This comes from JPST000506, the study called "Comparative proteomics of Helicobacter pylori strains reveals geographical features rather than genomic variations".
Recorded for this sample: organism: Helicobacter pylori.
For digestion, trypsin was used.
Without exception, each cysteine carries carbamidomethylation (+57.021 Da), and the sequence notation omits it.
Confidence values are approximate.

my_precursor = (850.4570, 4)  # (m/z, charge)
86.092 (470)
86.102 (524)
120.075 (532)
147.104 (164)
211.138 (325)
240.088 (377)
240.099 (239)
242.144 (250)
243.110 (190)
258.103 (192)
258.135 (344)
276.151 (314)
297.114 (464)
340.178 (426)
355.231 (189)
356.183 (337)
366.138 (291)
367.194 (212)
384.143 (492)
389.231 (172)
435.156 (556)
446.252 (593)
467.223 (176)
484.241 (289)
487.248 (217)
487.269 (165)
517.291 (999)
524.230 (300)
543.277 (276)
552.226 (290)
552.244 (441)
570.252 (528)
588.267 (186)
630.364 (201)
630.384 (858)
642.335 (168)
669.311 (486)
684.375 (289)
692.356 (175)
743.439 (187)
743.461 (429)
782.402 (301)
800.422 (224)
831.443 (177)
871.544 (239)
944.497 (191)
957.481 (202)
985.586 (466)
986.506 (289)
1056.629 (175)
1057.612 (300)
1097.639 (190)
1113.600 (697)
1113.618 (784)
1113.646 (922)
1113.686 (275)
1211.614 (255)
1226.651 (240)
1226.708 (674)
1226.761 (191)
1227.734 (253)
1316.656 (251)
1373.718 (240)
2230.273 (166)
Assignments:
- b2-H2O, 240.099
- int GAN, 243.110
- y2, 276.151
- b3-H2O, 297.114
- y5, 517.291
- b6-H2O, 570.252
- b6, 588.267
- y6, 630.384
- b7-H2O, 669.311
- y7, 743.461
- b8-H2O, 782.402
- b8, 800.422
- y9, 985.586
- y11, 1113.618
- b12-H2O, 1211.614
- y12, 1226.708
- b13, 1316.656
Best hit: EQGSSVVLDSNISKEPLEFIIGANQIIAGLEK
Assignment confidence: fairly confident
Other possibilities: none in contention
Modified residues: none; Elemental formula: C150H248N38O51; Calculated monoisotopic mass: 3397.7981 Da; Matched intensity: 35%; Precursor neutral mass: 3397.799 Da; Residues whose order the peaks leave open: E1-V6, V7-L8, D9-S13, K14-I20, G22-A23, N24-Q25, A28-L30, E31-K32